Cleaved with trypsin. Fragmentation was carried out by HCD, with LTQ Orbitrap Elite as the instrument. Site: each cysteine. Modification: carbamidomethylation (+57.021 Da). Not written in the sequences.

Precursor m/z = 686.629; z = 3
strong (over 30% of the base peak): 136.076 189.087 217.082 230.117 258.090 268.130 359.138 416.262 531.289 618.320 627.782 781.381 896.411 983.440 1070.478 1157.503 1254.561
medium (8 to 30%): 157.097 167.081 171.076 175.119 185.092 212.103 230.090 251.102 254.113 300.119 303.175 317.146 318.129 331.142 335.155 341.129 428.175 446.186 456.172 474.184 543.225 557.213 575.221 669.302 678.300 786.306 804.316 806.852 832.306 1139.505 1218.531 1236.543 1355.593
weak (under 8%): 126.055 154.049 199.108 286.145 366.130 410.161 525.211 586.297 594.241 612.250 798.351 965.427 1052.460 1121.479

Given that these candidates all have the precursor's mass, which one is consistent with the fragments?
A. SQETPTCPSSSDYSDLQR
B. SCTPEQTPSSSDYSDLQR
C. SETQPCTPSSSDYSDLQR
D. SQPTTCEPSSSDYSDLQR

C; SETQPCTPSSSDYSDLQR. For the b and y ions, the match counts are 15 for A, 17 for B, 19 for C and 13 for D.

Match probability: 0.99
Peak assignments: y1 (175.119), y2 (303.175), y3 (416.262), y4 (531.289), y5 (618.320), y6 (781.381), y7 (896.411), y8 (983.440), y9 (1070.478), y10 (1157.503), y11 (1254.561), y11^2 (627.782), y12 (1355.593), y12^2 (678.300), y14^2 (806.852), b2 (217.082), b3 (318.129), b4 (446.186), b7 (804.316), y8-H2O (965.427), y9-H2O (1052.460), y10-H2O (1139.505), y11-H2O (1236.543), y12-H2O^2 (669.302), b3-H2O (300.119), b4-H2O (428.175), b7-H2O (786.306), a2 (189.087), internal PS-CO (157.097), internal PS-H2O (167.081), internal PS (185.092), internal TP (199.108), internal YS (251.102), internal PC (258.090), internal PCT-H2O (341.129), internal PCT (359.138), internal SDY (366.130), internal PSSSD (474.184), internal PCTPS (543.225), immonium Y (136.076)